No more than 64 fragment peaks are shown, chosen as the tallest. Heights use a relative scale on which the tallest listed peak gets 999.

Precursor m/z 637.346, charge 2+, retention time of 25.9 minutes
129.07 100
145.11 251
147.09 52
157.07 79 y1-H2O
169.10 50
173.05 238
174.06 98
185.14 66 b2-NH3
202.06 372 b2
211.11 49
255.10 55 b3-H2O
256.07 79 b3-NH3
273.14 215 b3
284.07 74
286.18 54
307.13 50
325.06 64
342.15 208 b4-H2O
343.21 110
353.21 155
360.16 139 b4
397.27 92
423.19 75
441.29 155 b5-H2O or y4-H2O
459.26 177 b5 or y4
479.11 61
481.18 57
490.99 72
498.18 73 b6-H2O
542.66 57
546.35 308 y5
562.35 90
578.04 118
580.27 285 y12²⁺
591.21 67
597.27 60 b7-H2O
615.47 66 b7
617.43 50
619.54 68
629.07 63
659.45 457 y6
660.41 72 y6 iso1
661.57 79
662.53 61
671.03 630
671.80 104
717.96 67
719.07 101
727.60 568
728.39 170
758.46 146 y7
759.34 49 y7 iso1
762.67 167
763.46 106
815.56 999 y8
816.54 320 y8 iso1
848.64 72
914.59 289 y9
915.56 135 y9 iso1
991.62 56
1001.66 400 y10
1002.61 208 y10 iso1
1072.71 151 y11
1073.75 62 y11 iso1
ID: NSASVGVISGLNR (confidence 99%)
Molecular formula: C52H92N18O19
Cleavages seen: 8 of 12
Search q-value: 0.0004

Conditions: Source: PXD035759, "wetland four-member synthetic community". Recorded for this sample: organism: Ruminiclostridium cellulolyticum + Desulfovibrio vulgaris + Methanospirillum hungatei + Methanosaeta concilii; strain: H10 + Hildenborough + JF-1 + GP6; material: cells (quad-culture cell pellet); medium: modified VM medium with 10 g/L cellulose. Enzymatic digestion was performed using trypsin. Run on LTQ Orbitrap Elite, fragmented with HCD. Expect fragment mass errors of up to 0.5 m/z.